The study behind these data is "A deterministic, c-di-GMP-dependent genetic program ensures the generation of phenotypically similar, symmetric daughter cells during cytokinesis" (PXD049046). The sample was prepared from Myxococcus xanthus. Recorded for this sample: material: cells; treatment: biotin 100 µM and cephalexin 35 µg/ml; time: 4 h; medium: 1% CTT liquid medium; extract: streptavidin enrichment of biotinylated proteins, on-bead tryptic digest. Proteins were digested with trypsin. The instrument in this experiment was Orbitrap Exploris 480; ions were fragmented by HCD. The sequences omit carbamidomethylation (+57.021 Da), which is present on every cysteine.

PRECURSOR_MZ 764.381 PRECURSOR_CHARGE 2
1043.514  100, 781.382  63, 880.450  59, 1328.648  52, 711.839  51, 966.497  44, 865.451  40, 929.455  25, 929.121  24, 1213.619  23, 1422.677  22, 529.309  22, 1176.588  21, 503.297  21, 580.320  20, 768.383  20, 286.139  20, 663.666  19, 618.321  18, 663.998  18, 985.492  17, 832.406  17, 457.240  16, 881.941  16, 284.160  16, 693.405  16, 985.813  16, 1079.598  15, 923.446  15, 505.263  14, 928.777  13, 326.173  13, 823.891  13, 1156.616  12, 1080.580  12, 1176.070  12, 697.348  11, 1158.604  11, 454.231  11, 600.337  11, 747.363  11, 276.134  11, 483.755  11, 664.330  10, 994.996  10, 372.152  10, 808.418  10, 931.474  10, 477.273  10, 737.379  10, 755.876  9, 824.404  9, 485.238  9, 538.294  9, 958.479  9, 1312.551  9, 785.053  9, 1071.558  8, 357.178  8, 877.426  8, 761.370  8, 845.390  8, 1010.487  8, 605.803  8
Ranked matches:
1. AQDGLYVYDTVQR: high, 90%
Modifications: none
Formula: C67H102N18O23
Monoisotopic mass: 1526.7365 Da
Matched intensity: 35%
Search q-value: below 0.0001
Neutral mass: 1526.747 Da
Fragment annotation:
1043.514  100 y8, 781.382  63 y6, 880.450  59 y7, 1328.648  52 y11, 711.839  51 ?, 966.497  44 ?, 865.451  40 ?, 929.455  25 ?, 929.121  24 ?, 1213.619  23 y10, 1422.677  22 ?, 529.309  22 ?, 1176.588  21 ?, 503.297  21 y4, 580.320  20 ?, 768.383  20 ?, 286.139  20 internal DGL, 663.666  19 ?, 618.321  18 y5, 663.998  18 ?, 985.492  17 ?, 832.406  17 ?, 457.240  16 a5, 881.941  16 ?, 284.160  16 ?, 693.405  16 ?, 985.813  16 ?, 1079.598  15 ?, 923.446  15 ?, 505.263  14 ?, 928.777  13 ?, 326.173  13 ?, 823.891  13 ?, 1156.616  12 y9, 1080.580  12 ?, 1176.070  12 ?, 697.348  11 ?, 1158.604  11 ?, 454.231  11 ?, 600.337  11 ?, 747.363  11 b7, 276.134  11 ?, 483.755  11 ?, 664.330  10 ?, 994.996  10 ?, 372.152  10 b4, 808.418  10 ?, 931.474  10 ?, 477.273  10 ?, 737.379  10 ?, 755.876  9 ?, 824.404  9 ?, 485.238  9 b5, 538.294  9 ?, 958.479  9 ?, 1312.551  9 ?, 785.053  9 ?, 1071.558  8 ?, 357.178  8 ?, 877.426  8 ?, 761.370  8 ?, 845.390  8 ?, 1010.487  8 ?, 605.803  8 ?